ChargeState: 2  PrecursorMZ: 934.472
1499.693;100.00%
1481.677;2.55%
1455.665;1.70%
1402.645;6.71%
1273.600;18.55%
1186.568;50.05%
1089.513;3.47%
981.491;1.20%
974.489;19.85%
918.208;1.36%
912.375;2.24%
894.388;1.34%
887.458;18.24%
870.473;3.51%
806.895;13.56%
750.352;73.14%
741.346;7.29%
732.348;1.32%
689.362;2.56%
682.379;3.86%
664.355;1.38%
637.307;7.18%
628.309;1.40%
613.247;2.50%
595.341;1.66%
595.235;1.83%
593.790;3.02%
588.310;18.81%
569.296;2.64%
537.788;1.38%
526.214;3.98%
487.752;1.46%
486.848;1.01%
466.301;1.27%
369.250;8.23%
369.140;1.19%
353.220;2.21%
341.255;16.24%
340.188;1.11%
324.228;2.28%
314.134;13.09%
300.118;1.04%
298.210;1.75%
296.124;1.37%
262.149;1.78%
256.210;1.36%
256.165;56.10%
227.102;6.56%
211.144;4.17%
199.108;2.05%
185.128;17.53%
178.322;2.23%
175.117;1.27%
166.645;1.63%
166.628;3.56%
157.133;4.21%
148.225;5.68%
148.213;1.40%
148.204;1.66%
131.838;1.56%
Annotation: 175.12 (y1 +R) | 262.15 (y2 +S) | 588.31 (y5 +PTQ) | 689.36 (y6 +T) | 887.46 (y8 +PT) | 974.49 (y9 +S) | 487.75 (y9++) | 1089.51 (y10 +D) | 1186.57 (y11 +P) | 593.79 (y11++) | 1273.60 (y12 +S) | 637.31 (y12++) | 1402.65 (y13 +E) | 1499.69 (y14 +P) | 750.35 (y14++) | 806.90 (y15++ +L) | 185.13 (b2 +LA) | 256.17 (b3 +A) | 369.25 (b4 +L) | 466.30 (b5 +P) | 595.34 (b6 +E) | 682.38 (b7 +S) | 981.49 (b10 +PDS) | 1481.68 (y14-H2O) | 741.35 (y14-H2O++) | 157.13 (a2) | 341.26 (a4) | 199.11 (int PT) | 211.14 (int LP) | 227.10 (int PE) | 296.12 (int PES-H2O) | 300.12 (int SPD) | 314.13 (int PES) | 340.19 (int LPE) | 353.22 (int AALP) | 526.21 (int PESPD) | 613.25 (int PESPDS)
Rank 1: LAALPESPDSPTTPTQSR [near certain, 99%]
Elemental formula: C79H130N22O30; Share of listed intensity explained: 92%; Stretches of unproven order: L1-A2, P11-T12, P14-Q16

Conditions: Species in the dataset: Yarrowia lipolytica and Rhodotorula toruloides. Recorded for this sample: strain: IFO0880; material: cells; method: label-free data-dependent acquisition, Orbitrap Fusion Lumos. The protein sample was treated with trypsin for digestion. Dissociation method: HCD.